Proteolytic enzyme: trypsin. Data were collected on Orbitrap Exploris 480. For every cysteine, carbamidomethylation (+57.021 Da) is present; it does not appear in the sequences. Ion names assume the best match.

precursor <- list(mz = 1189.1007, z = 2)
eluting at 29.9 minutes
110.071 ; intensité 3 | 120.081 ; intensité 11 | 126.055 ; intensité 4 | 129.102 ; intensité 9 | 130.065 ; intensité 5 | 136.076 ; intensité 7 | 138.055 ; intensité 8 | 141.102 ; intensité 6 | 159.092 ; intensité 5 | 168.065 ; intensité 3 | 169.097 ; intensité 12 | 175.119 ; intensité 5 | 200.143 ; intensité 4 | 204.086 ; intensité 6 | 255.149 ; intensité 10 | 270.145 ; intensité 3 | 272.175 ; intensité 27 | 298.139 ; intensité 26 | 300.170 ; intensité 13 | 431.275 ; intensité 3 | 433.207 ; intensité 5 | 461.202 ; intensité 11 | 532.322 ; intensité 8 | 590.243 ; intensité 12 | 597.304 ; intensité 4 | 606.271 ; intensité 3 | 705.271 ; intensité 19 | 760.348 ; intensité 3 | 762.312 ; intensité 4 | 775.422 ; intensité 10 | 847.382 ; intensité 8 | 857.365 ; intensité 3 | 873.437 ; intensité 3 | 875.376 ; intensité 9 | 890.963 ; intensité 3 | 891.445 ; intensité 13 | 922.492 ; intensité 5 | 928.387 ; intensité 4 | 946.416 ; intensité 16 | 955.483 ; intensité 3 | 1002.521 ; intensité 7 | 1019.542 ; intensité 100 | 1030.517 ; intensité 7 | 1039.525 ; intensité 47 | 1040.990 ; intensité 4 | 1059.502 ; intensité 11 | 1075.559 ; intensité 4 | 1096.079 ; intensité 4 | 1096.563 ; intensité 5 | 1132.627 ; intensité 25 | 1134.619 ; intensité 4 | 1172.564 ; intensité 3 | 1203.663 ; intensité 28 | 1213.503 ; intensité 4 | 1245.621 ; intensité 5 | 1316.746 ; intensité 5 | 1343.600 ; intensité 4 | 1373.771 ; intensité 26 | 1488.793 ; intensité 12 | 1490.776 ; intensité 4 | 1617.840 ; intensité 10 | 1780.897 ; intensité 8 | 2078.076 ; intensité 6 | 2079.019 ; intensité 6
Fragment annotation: y3 431.275, y4 532.322, y6 775.422, y7 922.492, y8 1019.542, y9 1132.627, y10 1203.663, y11 1316.746, y12 1373.771, y13 1488.793, y14 1617.840, y15 1780.897, y15++ 890.963, y16++ 955.483, y18++ 1039.525, y19++ 1096.079, b2 300.170, b5 597.304, y1-H2O 129.102, y8-NH3 1002.521, y18-H2O++ 1030.517, a2 272.175, int(PA-CO) 141.102, int(PA) 169.097, int(PAE) 298.139, int(PAEY) 461.202, int(PAEYE) 590.243, int(PAEYED) 705.271, imm. F 120.081, imm. Y 136.076, imm. W 159.092
Candidates:
1) WLPAEYEDGLALPFGWTQRK | 99%
Formula: C113H161N27O30 | Monoisotopic mass: 2376.1903 Da | Precursor mass error: -1.4 ppm | Intensity explained: 72% | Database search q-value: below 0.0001 | Order taken from the database: P3-A4, G15-W16, Q18-K20